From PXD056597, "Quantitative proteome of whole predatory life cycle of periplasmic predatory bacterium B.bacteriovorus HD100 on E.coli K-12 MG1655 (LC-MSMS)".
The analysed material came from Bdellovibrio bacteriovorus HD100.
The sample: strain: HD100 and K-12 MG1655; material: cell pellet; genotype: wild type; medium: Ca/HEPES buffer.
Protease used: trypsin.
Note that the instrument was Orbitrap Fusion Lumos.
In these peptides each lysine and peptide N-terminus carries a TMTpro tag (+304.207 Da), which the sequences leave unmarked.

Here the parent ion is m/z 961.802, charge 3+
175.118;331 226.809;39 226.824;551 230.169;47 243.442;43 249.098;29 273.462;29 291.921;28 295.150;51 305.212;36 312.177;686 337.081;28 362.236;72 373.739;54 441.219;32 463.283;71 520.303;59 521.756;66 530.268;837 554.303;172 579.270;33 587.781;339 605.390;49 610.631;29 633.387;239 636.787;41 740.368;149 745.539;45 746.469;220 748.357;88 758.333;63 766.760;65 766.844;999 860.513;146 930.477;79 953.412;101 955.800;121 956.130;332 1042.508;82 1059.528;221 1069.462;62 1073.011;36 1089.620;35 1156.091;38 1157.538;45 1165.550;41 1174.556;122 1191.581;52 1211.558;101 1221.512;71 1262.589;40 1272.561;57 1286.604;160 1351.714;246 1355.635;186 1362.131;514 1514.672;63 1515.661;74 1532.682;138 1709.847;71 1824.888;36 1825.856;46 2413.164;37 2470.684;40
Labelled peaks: y1 at 175.12, y2-17 at 295.15, cleaved tag at 305.21, y2 at 312.18, b1 at 362.24, y3 at 441.22, b2 at 463.28, b3 at 520.30, y8-17(2+) at 521.76, y8(2+) at 530.27, y4 at 554.30, y9-17(2+) at 579.27, y9(2+) at 587.78, a4 at 605.39, b4 at 633.39, y10-17(2+) at 636.79, y6 at 740.37, b5 at 746.47, y12-17(2+) at 758.33, y12(2+) at 766.84, b6 at 860.51, y15-17(2+) at 953.41, parent-18(3+) at 955.80, parent-17(3+) at 956.13, y8-17 at 1042.51, y8 at 1059.53, y17(2+) at 1069.46, b8 at 1089.62, y9-17 at 1157.54, b18(2+) at 1165.55, y9 at 1174.56, y10-17 at 1272.56, b20(2+) at 1286.60, b10 at 1351.71, y12-18 at 1514.67, y12-17 at 1515.66, y12 at 1532.68, b13 at 1709.85
Shortlist:
* GTGLLNTQFDGWDDYRGEIEHR - confident
Modifications: only the fixed ones; Chemical formula: C120[13C]7H188N34[15N]2O41; Backbone bonds with an ion: 15 of 21; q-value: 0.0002; Species: Bdellovibrio bacteriovorus; Order not shown by the fragments: T7-Q8, F9-D10, G11-D13, Y15-R16, G17-E18